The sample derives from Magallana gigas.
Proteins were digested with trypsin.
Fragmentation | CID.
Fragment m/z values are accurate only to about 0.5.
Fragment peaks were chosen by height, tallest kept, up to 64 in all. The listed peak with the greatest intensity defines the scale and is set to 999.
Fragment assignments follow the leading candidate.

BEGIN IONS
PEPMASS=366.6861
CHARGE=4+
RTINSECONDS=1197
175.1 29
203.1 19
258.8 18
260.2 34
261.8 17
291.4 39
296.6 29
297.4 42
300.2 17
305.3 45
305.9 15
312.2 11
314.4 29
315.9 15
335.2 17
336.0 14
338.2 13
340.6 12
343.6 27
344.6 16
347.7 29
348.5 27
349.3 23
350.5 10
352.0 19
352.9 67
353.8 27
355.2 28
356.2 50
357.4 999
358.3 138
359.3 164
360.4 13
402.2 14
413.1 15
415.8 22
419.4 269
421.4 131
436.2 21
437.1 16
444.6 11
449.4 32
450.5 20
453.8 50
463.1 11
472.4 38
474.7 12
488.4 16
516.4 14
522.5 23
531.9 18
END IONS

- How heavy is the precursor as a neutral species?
  1462.715 Da = 4 × (m/z − 1.00728).

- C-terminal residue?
  Arginine, written R.

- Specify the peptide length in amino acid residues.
  The peptide has 13 residues.

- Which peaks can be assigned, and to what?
  y(7)(2+) at 419.4 | y(11)(3+) at 421.4 | b(8)(2+) at 436.2

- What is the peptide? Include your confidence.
  DSKAPQDEAPIHR
Probability correct: 95%

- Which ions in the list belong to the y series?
  y7 and y11.